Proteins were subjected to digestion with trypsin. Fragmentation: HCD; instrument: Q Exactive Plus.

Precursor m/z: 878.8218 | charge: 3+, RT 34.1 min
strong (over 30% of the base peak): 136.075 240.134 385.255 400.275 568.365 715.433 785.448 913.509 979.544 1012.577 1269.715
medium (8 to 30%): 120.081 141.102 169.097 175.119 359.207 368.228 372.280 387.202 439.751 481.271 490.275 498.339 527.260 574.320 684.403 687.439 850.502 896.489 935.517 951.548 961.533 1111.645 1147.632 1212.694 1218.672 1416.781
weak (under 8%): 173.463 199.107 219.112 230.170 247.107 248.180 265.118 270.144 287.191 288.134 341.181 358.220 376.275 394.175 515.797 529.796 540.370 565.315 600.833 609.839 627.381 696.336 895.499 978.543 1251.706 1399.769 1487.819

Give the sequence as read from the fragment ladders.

The 3+ precursor at m/z 878.8218 corresponds to a neutral mass of 2633.444 Da.

Start at 19.018 (water plus a proton) and follow the y series from the C-terminus:
y1 175.119: +156.101 = R
y3 385.255: +210.136 = a gap, perhaps L/I + P
y4 498.339: +113.084 = L/I
y5 627.381: +129.042 = E
y6 684.403: +57.022 = G
y7 785.448: +101.045 = T
y8 913.509: +128.061 = Q
y9 1012.577: +99.068 = V
y10 1111.645: +99.068 = V
y11 1212.694: +101.049 = T
y12 1269.715: +57.021 = G
y13 1416.781: +147.066 = F
y14 1487.819: +71.038 = A
Mass difference, last y ion to MH+: 1146.63 = residues left unassigned

Stepping through the b ions from the N-terminus, beginning from a proton (1.007):
b1 287.191: +286.184 = G with the terminal +229.16
b2 400.275: +113.084 = L/I
b4 568.365: +168.090 = a gap, perhaps A + P
b5 715.433: +147.068 = F
b7 979.544: +264.111 = a gap, perhaps T + Y
b9 1147.632: +168.088 = a gap, perhaps A + P
b10 1218.672: +71.040 = A

Reading, N- to C-terminus: (+229.16)-GL[168.090 Da]F[264.111 Da][168.088 Da]AFGTVVQTGEL[210.136 Da]R (unresolved stretches are given as masses). Read L as L or I.

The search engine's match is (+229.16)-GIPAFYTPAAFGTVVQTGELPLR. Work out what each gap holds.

PA weighs 168.090, for the gap of 168.090.
YT weighs 264.111, for the gap of 264.111.
PA weighs 168.090, for the gap of 168.088.
PL weighs 210.137, for the gap of 210.136.
The peptide's calculated mass is 2633.442 Da.

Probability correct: 0.99
Marked peaks: immonium F = 120.081, immonium Y = 136.075, internal PA-CO = 141.102, internal PA = 169.097, y1 = 175.119, internal TP = 199.107, internal AF = 219.112, tag ion = 230.170, internal PAA = 240.134, internal YT-H2O = 247.107, internal YT = 265.118, internal TPA = 270.144, b1 = 287.191, internal TPAA = 341.181, y3-NH3 = 368.228, a2 = 372.280, y3 = 385.255, internal PAAF = 387.202, b2 = 400.275, y4 = 498.339, a4 = 540.370, b4 = 568.365, y5 = 627.381, y6 = 684.403, a5 = 687.439, b5 = 715.433, y7 = 785.448, y8-H2O = 895.499, y8-NH3 = 896.489, y8 = 913.509, a7 = 951.548, b7-H2O = 961.533, b7 = 979.544, y9 = 1012.577, y10 = 1111.645, b9 = 1147.632, y11 = 1212.694, b10 = 1218.672, y12-H2O = 1251.706, y12 = 1269.715, y13 = 1416.781, y14 = 1487.819